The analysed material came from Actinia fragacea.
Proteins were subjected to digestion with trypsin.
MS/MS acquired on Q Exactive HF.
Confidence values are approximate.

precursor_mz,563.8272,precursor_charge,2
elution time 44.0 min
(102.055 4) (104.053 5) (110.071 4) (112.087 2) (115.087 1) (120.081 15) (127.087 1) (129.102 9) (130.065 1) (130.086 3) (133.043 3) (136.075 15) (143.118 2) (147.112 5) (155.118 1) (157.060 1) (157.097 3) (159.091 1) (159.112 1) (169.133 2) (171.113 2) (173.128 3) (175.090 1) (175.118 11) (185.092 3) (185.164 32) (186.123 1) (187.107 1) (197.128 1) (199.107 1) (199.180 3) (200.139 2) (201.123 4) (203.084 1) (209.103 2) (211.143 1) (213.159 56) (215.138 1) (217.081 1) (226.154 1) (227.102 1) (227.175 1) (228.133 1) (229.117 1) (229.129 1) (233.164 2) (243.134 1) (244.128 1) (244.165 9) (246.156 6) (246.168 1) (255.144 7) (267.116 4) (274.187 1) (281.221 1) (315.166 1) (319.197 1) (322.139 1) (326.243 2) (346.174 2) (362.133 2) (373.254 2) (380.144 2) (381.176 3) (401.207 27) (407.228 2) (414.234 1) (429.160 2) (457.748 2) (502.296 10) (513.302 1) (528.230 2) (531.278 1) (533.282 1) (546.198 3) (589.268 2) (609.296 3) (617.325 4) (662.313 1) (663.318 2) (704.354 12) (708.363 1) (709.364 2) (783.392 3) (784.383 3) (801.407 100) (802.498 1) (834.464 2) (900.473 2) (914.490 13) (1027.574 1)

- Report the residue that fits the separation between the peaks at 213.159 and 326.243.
  It works out to 113.084, which fits leucine or isoleucine (L/I) (residue mass 113.084).

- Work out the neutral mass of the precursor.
  1125.640 Da, where the mass equals 2 times (m/z − 1.00728).

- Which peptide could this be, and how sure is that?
  - VLIPSDEVVR: 99%

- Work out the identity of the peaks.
  102.06 → E immonium
112.09 → R-NH3 immonium
157.10 → int(PS-CO)
175.12 → y1
185.09 → int(PS)
185.16 → a2
199.18 → int(LI-CO)
201.12 → int(EV-CO)
211.14 → int(IP)
213.16 → b2
227.18 → int(LI)
229.12 → int(EV)
274.19 → y2
326.24 → b3
373.25 → y3
401.21 → y7^2+
429.16 → int(PSDE)
457.75 → y8^2+
502.30 → y4
528.23 → int(PSDEV)
617.33 → y5
704.35 → y6
783.39 → y7-H2O
784.38 → y7-NH3
801.41 → y7
914.49 → y8
1027.57 → y9

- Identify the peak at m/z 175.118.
  The annotation at m/z 175.118 is y1, which stands for the last residue (R), charge 1+.

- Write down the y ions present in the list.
  y1, y2, y3, y4, y5, y6, y7, y8 and y9.